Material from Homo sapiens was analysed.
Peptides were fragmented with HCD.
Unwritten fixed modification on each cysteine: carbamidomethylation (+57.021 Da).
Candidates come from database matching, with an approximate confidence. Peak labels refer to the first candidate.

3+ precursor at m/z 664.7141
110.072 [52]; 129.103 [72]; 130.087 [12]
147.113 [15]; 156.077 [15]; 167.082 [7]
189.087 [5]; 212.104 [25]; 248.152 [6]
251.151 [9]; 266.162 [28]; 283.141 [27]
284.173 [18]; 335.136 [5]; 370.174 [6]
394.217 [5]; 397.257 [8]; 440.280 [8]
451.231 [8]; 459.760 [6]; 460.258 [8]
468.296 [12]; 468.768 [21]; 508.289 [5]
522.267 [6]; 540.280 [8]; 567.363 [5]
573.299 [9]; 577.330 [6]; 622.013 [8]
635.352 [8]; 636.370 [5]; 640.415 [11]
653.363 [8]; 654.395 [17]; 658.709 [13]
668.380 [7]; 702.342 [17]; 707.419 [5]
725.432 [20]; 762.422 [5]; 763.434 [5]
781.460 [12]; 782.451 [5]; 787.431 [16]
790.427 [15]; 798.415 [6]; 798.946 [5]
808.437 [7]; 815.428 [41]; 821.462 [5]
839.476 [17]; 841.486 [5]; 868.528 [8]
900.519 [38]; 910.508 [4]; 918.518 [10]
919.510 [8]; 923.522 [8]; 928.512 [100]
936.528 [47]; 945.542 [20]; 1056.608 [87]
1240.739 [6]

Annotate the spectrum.
  147.11 y1 +K
  284.17 y2 +H
  397.26 y3 +L
  468.30 y4 +A
  567.36 y5 +V
  654.40 y6 +S
  725.43 y7 +A
  839.48 y8 +N
  936.53 y9 +P
  468.77 y9^2+
  189.09 b2 +ST
  573.30 b5 +IDR
  702.34 b6 +E
  815.43 b7 +L
  928.51 b8 +L
  1056.61 b9 +K
  577.33 b10^2+ +P
  923.52 b17^2+
  129.10 y1-H2O
  130.09 y1-NH3
  266.16 y2-H2O
  707.42 y7-H2O
  821.46 y8-H2O
  918.52 y9-H2O
  919.51 y9-NH3
  459.76 y9-H2O^2+
  460.26 y9-NH3^2+
  910.51 b8-H2O
  787.43 a7
  900.52 a8
  658.71 precursor-H2O^3+
  212.10 int PN
  251.15 int LH
  283.14 int PNA
  370.17 int PNAS
  540.28 int PNASVA
  110.07 imm H

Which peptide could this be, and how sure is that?
STIDRELLKPNASVALHK - near certain, 99%

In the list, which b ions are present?
b2, b5, b6, b7, b8, b9, b10 and b17.

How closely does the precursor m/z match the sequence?
The calculated m/z equals 664.7127; accordingly, the error equals +2.1 ppm.